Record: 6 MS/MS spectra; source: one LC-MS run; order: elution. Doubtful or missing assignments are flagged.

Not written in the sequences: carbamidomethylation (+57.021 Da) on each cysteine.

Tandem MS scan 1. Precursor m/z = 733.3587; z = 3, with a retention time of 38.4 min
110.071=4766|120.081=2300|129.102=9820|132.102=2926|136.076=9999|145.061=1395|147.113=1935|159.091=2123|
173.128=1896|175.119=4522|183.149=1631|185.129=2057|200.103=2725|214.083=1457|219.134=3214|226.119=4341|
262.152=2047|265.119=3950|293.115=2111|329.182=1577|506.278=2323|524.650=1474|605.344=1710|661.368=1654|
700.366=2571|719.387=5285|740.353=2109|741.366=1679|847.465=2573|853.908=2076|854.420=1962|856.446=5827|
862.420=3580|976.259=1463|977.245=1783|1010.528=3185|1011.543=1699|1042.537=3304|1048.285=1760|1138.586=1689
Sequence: unassigned

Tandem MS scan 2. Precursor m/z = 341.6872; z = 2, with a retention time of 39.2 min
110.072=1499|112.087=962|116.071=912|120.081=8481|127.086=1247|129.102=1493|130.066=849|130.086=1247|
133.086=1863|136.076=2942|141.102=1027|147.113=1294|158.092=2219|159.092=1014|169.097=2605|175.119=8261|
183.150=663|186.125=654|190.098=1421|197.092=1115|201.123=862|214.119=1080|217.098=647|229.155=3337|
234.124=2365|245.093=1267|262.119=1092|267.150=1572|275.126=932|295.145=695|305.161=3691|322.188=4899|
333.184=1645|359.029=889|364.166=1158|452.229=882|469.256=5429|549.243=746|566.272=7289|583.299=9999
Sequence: unassigned

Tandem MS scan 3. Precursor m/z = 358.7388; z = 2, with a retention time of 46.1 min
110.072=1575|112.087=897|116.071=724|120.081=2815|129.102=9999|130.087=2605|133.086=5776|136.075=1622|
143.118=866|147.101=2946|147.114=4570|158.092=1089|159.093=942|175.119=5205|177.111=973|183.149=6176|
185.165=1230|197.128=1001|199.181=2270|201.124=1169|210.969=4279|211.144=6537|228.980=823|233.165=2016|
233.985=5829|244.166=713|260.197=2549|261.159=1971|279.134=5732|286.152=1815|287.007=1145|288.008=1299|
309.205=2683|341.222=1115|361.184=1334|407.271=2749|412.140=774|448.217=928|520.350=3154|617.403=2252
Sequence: none found

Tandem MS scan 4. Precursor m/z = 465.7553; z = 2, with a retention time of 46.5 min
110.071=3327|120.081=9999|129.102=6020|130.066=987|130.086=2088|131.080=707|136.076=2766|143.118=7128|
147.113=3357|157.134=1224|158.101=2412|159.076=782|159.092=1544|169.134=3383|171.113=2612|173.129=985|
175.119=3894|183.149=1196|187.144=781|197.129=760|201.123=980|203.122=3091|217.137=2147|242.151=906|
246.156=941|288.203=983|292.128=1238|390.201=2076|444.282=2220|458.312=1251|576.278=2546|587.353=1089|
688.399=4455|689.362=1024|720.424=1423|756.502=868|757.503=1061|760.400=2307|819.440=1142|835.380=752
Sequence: GIALWGGEK [90%]
Calculated monoisotopic mass: 929.4971 Da; Precursor error: -1.1 ppm
Peak assignments:
| m/z | ion |
|---|---|
| 129.102 | y1-H2O |
| 130.086 | y1-NH3 |
| 143.118 | a2 |
| 147.113 | y1 |
| 159.092 | imm W |
| 171.113 | b2 |
| 242.151 | b3 |
| 390.201 | y4 |
| 576.278 | y5 |
| 689.362 | y6 |
| 760.400 | y7 |

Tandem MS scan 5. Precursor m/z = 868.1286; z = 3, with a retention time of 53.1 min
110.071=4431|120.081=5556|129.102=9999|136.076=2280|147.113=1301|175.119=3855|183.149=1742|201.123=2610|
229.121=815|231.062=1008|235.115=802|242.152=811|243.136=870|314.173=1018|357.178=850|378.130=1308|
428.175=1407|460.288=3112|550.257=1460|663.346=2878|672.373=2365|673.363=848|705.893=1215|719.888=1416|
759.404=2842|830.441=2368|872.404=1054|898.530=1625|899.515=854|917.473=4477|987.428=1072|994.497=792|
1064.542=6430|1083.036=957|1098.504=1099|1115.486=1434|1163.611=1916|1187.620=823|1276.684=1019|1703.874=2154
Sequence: no reliable match

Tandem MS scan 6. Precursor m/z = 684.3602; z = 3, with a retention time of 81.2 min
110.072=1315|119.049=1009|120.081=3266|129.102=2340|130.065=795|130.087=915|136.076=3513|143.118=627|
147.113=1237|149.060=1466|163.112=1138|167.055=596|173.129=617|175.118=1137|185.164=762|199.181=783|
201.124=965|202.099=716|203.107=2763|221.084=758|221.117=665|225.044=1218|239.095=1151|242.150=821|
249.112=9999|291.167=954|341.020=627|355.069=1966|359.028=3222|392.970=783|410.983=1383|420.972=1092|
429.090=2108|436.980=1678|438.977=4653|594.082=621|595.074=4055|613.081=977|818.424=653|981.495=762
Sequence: no reliable match

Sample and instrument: The sample was taken from Oryctolagus cuniculus. Sample details: material: brain-derived extracellular vesicles. Digestion enzyme: trypsin. Mass spectrometer: Orbitrap Exploris 240.